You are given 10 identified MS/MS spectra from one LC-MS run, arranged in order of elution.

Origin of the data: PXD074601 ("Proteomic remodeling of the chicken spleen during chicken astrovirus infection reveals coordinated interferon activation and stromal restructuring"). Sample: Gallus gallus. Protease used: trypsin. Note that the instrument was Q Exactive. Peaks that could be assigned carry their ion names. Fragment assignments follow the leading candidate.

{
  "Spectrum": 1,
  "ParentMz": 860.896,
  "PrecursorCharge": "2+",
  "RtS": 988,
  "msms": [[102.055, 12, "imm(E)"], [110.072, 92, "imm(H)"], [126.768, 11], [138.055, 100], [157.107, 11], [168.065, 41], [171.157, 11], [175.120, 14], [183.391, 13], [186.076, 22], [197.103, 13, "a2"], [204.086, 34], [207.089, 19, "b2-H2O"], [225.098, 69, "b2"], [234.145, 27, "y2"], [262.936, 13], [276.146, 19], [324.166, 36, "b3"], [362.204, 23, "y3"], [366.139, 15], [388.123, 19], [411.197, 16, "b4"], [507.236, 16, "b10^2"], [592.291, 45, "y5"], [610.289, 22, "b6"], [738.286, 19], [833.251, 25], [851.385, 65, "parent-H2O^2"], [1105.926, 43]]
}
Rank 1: HSVSAQSSQTDTEQSK with an M+1 precursor
Probability correct: 99%
Calculated mass: 1718.7707 Da | Measured neutral mass: 1719.777 Da (M+1 peak)

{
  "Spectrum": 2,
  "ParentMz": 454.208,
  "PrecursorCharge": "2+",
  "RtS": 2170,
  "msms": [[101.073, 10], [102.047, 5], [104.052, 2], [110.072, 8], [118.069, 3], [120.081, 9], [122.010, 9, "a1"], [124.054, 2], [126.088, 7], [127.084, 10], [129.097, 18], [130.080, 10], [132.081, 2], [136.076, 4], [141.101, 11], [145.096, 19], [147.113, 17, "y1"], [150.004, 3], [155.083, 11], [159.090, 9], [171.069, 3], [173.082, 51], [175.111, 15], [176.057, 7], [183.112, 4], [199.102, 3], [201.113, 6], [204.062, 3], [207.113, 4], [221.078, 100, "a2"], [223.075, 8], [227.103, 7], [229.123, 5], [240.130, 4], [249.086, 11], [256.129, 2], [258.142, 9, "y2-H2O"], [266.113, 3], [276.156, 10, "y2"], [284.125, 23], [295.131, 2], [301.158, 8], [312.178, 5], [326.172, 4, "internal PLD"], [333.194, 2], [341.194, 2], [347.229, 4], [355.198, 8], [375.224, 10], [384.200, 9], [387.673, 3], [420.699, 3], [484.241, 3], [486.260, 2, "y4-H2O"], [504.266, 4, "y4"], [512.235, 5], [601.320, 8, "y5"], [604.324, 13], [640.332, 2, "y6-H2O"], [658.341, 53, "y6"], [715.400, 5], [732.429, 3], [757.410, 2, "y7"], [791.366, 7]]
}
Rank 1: C(+45.99)VGPLDEK with an M+1 precursor
Probability correct: 99%
Calculated mass: 905.3987 Da | Measured neutral mass: 906.401 Da (M+1 peak)

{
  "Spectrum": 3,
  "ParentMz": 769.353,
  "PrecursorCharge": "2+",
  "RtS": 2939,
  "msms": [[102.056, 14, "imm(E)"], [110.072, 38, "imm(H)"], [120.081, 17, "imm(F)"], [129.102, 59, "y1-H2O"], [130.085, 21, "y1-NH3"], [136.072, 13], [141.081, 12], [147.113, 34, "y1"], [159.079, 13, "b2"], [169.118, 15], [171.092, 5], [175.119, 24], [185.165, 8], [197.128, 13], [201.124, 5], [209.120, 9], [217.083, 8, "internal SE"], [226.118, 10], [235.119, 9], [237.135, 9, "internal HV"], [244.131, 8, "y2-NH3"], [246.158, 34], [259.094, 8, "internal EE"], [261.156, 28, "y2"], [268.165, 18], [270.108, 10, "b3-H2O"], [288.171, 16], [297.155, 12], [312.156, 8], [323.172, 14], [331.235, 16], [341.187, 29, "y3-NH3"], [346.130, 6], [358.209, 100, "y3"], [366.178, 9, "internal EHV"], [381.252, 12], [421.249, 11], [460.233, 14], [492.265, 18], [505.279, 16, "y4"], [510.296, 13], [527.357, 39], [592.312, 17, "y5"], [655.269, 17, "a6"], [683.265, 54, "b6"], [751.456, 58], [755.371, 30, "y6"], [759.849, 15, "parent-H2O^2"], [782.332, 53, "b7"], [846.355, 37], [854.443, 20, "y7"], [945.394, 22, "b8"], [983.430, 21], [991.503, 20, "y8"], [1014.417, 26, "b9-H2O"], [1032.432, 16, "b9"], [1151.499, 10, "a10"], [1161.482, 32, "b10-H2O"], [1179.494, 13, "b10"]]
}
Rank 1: ASEEEHVYSFPNK with an M+1 precursor
Probability correct: 99%
Calculated mass: 1535.6892 Da | Measured neutral mass: 1536.691 Da (M+1 peak)

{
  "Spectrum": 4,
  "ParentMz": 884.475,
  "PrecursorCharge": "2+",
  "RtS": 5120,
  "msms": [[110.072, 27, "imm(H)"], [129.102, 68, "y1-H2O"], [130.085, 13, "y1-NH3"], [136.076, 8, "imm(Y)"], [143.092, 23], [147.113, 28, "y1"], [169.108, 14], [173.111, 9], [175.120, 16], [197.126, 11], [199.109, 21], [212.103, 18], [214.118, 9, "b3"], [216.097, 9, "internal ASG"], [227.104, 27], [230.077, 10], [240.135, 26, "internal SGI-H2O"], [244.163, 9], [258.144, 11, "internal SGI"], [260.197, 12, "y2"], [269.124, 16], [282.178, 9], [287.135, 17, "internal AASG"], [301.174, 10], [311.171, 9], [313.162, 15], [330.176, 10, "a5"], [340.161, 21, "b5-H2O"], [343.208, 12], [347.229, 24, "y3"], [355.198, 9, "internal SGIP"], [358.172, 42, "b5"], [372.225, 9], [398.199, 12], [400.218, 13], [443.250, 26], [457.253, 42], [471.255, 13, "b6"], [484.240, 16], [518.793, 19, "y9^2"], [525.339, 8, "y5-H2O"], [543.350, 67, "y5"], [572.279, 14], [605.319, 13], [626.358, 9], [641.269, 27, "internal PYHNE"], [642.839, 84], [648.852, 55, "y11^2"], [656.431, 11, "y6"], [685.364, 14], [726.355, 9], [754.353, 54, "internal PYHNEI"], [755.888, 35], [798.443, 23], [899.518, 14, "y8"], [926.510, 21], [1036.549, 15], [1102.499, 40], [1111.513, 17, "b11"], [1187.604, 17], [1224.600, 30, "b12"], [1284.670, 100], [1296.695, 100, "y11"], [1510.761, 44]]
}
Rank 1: AAASGIPYHNEIPVSLK with an M+1 precursor
Probability correct: 99%
Calculated mass: 1765.9363 Da | Measured neutral mass: 1766.935 Da (M+1 peak)

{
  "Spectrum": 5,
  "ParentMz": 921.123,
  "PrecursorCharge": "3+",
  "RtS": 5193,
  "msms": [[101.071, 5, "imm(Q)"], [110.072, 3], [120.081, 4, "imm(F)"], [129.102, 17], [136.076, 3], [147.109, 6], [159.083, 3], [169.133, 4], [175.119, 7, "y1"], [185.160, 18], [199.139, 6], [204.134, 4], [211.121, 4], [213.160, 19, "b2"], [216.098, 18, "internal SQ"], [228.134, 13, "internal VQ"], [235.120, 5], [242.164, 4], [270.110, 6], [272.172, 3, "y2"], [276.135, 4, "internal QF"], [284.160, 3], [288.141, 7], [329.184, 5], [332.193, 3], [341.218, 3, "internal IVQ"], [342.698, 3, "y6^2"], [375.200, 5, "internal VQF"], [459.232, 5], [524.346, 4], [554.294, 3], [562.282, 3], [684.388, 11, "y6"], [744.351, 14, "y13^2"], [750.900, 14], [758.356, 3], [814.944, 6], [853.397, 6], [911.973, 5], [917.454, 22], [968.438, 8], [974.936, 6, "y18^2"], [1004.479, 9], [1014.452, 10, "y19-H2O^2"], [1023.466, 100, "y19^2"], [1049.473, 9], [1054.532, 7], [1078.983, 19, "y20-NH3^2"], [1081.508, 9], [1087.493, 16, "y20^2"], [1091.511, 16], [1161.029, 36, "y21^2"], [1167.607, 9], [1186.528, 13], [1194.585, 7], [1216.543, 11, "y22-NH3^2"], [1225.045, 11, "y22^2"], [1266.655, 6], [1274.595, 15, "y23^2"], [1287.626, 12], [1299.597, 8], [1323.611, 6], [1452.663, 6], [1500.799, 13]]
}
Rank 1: VIVQFQPSATSDEWGTSQDGQARPR with an M+1 precursor
Probability correct: 90%
Calculated mass: 2759.3263 Da | Measured neutral mass: 2760.347 Da (M+1 peak)

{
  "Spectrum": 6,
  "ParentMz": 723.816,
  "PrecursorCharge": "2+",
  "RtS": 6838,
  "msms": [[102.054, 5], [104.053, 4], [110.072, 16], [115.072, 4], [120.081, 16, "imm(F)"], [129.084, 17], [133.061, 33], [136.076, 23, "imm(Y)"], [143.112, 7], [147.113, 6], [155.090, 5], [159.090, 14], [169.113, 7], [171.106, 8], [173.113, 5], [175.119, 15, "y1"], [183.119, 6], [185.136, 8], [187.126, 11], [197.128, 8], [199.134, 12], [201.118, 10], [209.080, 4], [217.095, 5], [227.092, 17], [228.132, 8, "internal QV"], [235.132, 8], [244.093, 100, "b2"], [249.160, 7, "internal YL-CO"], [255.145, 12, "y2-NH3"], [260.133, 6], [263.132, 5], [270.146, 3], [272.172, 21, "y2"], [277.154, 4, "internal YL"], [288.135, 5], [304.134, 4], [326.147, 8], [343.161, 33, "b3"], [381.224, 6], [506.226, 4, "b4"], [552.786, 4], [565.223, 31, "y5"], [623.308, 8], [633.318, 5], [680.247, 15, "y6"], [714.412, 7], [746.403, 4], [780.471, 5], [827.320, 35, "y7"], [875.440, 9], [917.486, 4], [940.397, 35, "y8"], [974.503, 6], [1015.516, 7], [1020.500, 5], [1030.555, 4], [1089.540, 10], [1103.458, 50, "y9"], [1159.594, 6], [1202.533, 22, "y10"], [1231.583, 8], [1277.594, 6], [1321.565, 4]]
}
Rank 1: DQVYLFDSGC(+45.99)PR with an M+1 precursor
Probability correct: 99%
Calculated mass: 1444.6115 Da | Measured neutral mass: 1445.617 Da (M+1 peak)

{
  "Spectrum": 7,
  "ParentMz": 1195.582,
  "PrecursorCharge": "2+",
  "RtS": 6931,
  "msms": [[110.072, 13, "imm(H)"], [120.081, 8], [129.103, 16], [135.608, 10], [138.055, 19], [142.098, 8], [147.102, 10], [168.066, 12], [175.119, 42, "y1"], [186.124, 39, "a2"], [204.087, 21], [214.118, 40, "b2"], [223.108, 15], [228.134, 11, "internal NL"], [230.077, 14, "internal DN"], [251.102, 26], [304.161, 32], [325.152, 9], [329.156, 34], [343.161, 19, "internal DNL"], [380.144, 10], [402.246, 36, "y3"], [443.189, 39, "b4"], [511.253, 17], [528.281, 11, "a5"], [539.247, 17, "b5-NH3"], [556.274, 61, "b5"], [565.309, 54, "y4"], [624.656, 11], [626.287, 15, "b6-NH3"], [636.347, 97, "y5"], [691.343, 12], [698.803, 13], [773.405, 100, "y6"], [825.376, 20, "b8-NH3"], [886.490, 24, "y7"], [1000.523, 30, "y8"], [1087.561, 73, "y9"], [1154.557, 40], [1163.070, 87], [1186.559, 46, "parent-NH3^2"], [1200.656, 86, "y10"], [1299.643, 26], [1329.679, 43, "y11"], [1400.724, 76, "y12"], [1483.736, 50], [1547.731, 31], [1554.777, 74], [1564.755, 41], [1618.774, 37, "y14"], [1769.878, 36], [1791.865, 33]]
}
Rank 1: NVDNLSQAM(+15.99)AELSNLHAYNLR with an M+1 precursor
Probability correct: 99%
Calculated mass: 2388.1492 Da | Measured neutral mass: 2389.149 Da (M+1 peak)

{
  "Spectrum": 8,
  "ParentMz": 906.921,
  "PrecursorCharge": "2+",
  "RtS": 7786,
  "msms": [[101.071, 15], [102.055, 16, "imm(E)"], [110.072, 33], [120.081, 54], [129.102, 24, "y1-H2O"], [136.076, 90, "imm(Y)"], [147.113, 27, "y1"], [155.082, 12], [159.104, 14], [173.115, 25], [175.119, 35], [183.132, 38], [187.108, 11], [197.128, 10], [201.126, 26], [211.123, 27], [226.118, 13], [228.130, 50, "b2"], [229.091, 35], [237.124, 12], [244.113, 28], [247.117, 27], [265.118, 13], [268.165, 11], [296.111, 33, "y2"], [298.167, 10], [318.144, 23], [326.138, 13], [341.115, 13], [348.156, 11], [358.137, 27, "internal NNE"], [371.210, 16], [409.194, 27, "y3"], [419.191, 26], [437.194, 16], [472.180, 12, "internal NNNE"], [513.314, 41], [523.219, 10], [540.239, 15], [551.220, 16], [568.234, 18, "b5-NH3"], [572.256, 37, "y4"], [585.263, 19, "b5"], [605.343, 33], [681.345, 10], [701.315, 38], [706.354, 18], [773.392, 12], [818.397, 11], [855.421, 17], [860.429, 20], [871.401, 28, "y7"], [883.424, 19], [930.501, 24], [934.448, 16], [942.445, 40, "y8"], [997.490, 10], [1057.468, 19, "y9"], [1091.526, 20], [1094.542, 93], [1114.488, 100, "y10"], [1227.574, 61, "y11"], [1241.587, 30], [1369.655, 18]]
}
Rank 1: LNNNELGDAGIEYLC(+45.99)K with an M+1 precursor
Probability correct: 99%
Calculated mass: 1810.8230 Da | Measured neutral mass: 1811.827 Da (M+1 peak)

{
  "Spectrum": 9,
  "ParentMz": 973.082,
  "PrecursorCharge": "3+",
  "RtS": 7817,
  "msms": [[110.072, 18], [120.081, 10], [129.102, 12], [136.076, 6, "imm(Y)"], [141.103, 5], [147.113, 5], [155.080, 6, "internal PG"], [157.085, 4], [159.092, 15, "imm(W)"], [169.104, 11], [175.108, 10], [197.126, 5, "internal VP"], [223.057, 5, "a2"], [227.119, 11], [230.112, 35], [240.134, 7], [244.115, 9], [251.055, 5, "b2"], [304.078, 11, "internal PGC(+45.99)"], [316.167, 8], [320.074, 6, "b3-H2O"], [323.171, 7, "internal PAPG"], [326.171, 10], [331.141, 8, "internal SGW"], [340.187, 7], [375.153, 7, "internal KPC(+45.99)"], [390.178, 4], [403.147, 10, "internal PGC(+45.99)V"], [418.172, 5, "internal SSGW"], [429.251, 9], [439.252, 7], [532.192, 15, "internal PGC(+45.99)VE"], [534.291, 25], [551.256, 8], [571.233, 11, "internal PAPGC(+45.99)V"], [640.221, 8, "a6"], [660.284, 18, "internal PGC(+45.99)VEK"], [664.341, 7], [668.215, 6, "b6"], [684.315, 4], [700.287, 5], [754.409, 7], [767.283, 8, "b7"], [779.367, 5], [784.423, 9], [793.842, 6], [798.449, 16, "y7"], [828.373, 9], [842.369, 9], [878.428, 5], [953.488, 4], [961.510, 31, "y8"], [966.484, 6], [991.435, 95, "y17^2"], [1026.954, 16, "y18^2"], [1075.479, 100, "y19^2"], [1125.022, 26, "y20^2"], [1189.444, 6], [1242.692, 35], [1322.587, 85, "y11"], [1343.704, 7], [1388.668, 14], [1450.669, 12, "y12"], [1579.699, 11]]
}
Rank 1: C(+45.99)TSSGWVPAPGC(+45.99)VEKPC(+45.99)DYPAVENIR with an M+1 precursor
Probability correct: 90%
Calculated mass: 2915.2243 Da | Measured neutral mass: 2916.224 Da (M+1 peak)

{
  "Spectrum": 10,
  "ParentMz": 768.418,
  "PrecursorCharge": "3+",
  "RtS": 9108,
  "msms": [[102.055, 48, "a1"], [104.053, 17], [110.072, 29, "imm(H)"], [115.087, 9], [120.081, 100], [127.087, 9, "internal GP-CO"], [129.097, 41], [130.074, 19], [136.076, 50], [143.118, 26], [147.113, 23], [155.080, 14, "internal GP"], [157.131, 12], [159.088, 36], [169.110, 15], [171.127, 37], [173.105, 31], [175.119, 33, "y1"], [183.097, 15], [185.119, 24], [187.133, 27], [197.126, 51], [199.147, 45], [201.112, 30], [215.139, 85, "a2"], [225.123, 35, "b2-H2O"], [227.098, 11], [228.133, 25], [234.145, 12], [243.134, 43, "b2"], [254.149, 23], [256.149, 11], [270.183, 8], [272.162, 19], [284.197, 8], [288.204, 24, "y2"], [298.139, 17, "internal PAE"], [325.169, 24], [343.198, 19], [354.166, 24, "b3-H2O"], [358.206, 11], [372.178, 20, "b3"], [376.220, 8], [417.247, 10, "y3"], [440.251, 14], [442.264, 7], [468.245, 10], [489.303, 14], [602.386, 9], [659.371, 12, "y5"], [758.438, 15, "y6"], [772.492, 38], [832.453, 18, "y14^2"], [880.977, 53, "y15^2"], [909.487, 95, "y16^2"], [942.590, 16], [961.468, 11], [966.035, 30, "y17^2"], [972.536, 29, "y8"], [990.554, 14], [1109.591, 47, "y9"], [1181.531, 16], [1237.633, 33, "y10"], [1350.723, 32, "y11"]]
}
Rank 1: ELELGPAELLQHDVVLEELR with an M+1 precursor
Probability correct: 99%
Calculated mass: 2301.2216 Da | Measured neutral mass: 2302.232 Da (M+1 peak)